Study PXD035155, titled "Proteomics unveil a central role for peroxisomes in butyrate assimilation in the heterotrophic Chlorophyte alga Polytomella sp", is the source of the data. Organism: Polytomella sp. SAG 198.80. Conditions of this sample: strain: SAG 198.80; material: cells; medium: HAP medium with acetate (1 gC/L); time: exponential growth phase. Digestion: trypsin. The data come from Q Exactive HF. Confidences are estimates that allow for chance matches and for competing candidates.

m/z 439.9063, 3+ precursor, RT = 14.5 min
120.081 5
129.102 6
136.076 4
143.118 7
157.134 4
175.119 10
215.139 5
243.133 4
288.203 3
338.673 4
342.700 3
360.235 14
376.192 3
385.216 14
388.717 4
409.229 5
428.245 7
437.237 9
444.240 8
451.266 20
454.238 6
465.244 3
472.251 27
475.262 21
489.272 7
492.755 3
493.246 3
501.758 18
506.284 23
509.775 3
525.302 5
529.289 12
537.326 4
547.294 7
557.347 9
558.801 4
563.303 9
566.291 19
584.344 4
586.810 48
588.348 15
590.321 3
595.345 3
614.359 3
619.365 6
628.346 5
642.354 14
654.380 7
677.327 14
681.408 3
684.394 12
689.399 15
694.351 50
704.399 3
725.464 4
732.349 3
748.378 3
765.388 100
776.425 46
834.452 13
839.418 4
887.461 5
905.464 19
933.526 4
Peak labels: 175.12: y1+, 360.24: y3+, 475.26: y4+, 588.35: y5+, 689.40: y6+, 776.43: y7+, 388.72: y7++, 905.46: y8+, 509.78: y9++, 887.46: y8-H2O+, 444.24: y8-H2O++
Best match: EAVLESTIDGKR [99%]
Modified residues: none
Elemental formula: C55H96N16O21
Calculated monoisotopic mass: 1316.6936 Da
Precursor mass error: +2.6 ppm
Cleavages seen: 8 of 11
Precursor neutral mass: 1316.697 Da
Order taken from the database: E1-V3, G10-K11